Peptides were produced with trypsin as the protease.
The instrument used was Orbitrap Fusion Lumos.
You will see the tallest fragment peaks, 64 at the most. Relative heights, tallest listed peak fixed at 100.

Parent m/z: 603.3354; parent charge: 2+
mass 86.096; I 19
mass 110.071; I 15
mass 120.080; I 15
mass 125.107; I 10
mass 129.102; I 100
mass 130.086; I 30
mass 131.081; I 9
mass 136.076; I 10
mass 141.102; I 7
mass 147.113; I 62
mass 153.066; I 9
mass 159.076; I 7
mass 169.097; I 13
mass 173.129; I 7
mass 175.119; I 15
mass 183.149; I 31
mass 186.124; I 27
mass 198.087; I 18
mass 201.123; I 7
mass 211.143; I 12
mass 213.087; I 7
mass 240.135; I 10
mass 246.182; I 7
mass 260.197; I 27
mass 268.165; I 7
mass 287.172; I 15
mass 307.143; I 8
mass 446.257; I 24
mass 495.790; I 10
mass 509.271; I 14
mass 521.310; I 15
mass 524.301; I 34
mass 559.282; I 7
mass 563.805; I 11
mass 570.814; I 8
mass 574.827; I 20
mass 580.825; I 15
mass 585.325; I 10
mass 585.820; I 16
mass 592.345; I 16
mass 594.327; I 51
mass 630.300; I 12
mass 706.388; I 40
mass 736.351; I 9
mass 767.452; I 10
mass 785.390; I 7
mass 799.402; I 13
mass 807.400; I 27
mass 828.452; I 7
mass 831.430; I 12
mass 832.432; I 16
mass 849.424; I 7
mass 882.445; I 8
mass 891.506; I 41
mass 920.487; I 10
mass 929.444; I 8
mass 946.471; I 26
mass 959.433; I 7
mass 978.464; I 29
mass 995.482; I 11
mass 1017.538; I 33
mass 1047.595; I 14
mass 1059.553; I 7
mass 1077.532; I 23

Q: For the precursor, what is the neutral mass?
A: 1204.656 Da; that is (m/z − 1.00728) times 2.

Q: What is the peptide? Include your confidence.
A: GTGVK(cam)NAGGFLK (good, 90%)

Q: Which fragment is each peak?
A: 147.113 = y1, 260.197 = y2, 521.310 = y5, 592.345 = y6, 706.388 = y7, 891.506 = y8, 446.257 = y8^2, 495.790 = y9^2, 1047.595 = y10, 524.301 = y10^2, 574.827 = y11^2, 159.076 = b2, 799.402 = b9, 946.471 = b10, 1059.553 = b11, 129.102 = y1-H2O, 130.086 = y1-NH3, 198.087 = b3-H2O, 929.444 = b10-NH3, 131.081 = a2, 594.327 = p-H2O^2, 86.096 = Imm-L/I, 120.080 = Imm-F

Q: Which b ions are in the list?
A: b2, b9, b10 and b11.

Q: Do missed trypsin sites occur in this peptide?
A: It has none.

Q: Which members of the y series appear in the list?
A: y1, y2, y5, y6, y7, y8, y9, y10 and y11.